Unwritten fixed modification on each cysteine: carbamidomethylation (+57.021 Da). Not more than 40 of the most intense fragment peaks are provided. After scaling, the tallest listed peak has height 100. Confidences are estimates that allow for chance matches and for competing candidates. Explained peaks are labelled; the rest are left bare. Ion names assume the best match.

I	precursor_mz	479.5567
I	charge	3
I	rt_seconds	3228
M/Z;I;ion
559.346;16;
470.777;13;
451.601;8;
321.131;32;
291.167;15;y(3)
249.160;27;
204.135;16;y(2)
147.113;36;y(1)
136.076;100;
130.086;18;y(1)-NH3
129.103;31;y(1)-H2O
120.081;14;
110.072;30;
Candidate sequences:
* VNGCSTPLGMESGK (prob. 60%)
Precursor neutral mass: 1435.648 Da

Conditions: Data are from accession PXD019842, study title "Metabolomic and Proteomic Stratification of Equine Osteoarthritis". Material from Equus caballus was analysed. The sample: material: synovial fluid; extract: native (no depletion). The sample was digested using trypsin. MS/MS acquired on Q Exactive.